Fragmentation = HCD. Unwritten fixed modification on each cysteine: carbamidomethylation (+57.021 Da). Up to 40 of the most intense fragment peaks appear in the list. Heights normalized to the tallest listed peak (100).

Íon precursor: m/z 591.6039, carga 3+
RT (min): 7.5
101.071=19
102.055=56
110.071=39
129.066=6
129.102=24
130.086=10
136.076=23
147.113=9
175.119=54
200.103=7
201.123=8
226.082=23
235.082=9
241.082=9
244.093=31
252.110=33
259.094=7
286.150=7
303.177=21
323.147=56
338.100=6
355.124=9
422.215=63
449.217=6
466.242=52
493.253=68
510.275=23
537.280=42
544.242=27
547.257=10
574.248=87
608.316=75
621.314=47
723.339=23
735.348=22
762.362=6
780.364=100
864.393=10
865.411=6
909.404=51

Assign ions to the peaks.
m/z 175.119: y1 +R
m/z 303.177: y2 +Q
m/z 466.242: y3 +Y
m/z 537.280: y4 +A
m/z 608.316: y5 +A
m/z 723.339: y6 +D
m/z 780.364: y7 +G
m/z 909.404: y8 +E
m/z 252.110: b2 +NH
m/z 323.147: b3 +A
m/z 422.215: b4 +V
m/z 493.253: b5 +A
m/z 621.314: b6 +Q
m/z 735.348: b7 +N
m/z 864.393: b8 +E
m/z 286.150: y2-NH3
m/z 449.217: y3-NH3
m/z 762.362: y7-H2O
m/z 235.082: b2-NH3
m/z 574.248: b11-H2O++
m/z 200.103: internal-AQ
m/z 226.082: internal-NE-H2O
m/z 241.082: internal-EE-H2O
m/z 244.093: internal-NE
m/z 259.094: internal-EE
m/z 101.071: imm(Q)
m/z 102.055: imm(E)
m/z 110.071: imm(H)
m/z 136.076: imm(Y)

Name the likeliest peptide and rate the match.
NHAVAQNEEGDAAYQR
Certainty: 99%

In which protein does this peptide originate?
Enoyl-CoA hydratase domain-containing protein 2, mitochondrial (ECHDC2, Q86YB7), residues 208 to 223.